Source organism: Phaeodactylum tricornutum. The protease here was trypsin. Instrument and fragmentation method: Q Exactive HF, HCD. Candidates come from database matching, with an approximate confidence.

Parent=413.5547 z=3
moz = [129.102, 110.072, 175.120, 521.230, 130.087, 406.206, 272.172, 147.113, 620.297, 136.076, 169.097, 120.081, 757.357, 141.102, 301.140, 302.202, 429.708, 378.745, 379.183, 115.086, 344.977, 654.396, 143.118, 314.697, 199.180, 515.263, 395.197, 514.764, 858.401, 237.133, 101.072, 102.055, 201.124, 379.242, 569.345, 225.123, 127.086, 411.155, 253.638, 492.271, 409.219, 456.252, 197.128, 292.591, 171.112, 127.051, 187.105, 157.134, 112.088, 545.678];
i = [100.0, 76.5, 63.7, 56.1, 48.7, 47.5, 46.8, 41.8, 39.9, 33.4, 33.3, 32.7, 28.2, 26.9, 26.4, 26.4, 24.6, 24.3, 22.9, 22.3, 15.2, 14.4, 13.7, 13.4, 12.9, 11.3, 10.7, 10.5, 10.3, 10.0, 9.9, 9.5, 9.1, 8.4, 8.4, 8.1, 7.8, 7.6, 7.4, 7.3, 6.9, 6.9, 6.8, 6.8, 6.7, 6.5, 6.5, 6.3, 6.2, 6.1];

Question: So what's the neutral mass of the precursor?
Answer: Multiplying (m/z − 1.00728) by 3 gives a neutral mass of 1237.642 Da.

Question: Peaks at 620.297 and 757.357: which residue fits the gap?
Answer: The distance between the peaks is 137.060, which fits the residue mass of histidine (H), 137.059.

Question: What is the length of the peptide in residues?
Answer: Peptide length = 12 residues.

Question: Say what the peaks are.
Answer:
- 175.120: y1 +R
- 406.206: y4 +GSS
- 521.230: y5 +D
- 620.297: y6 +V
- 757.357: y7 +H
- 379.183: y7++
- 858.401: y8 +T
- 429.708: y8++
- 514.764: y10++ +AV
- 409.219: int AVTH
- 110.072: immonium H
- 112.088: immonium R-NH3
- 515.263: y10++ isotope

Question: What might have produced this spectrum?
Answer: IPAVTHVDGSSR 99%

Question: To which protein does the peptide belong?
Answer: Carbamoyltransferase (PTTT1_LOCUS5566, A0A8J9X0U9), residues 700 to 711.

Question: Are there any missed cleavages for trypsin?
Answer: There are none.

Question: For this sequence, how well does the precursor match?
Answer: The calculated value is m/z 413.5544, and the resulting error is +0.6 ppm.

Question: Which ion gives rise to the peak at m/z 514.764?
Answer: What appears at m/z 514.764 is y10++, namely the last 10 residues (AVTHVDGSSR), charge 2+.